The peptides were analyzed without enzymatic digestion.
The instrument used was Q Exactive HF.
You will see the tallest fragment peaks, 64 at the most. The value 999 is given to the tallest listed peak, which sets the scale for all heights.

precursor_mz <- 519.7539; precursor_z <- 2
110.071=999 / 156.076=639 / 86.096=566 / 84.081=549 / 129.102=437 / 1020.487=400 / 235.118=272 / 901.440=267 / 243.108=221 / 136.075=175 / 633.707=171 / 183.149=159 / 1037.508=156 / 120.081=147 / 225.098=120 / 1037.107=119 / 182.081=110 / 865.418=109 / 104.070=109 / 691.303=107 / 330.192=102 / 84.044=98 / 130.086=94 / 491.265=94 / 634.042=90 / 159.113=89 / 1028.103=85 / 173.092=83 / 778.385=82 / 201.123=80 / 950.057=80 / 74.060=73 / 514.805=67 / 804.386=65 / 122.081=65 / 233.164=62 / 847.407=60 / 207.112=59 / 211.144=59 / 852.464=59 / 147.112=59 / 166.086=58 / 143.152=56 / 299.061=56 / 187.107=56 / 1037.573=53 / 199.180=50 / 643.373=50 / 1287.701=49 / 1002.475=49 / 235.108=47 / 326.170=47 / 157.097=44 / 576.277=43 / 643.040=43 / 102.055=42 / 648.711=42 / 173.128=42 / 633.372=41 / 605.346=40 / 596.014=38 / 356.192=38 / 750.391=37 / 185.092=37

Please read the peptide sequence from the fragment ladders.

Precursor m/z = 519.7539, charge = 2+, neutral mass = 1037.493 Da.

From a start of water plus a proton (19.018), the y ions read from the C-terminal end:
y1 156.076: +137.058 = H
y2 243.108: +87.032 = S
y3 356.192: +113.084 = L/I
y5 576.277: +220.085 = tentatively G + Y, order unknown
y6 691.303: +115.026 = D
y7 804.386: +113.083 = L/I
y8 901.440: +97.054 = P
Step from the last y ion to MH+: 137.06 = H

These singly charged ions give only part of the sequence: HPLD[220.085]LSH. Any L could be I.

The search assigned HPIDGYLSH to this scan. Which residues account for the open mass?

220.085: GY, 220.085 by calculation
Peptide mass: 1037.493 Da (calculated).

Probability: 0.99
Identified fragments:
86.096,Imm-L/I
110.071,Imm-H
136.075,Imm-Y
156.076,y1
173.128,int LS-CO
183.149,int PI-CO
201.123,int LS
211.144,int PI
225.098,y2-H2O
235.118,b2
243.108,y2
326.170,int PID
330.192,b3-H2O
356.192,y3
576.277,y5
691.303,y6
778.385,b7-H2O
804.386,y7
865.418,b8-H2O
901.440,y8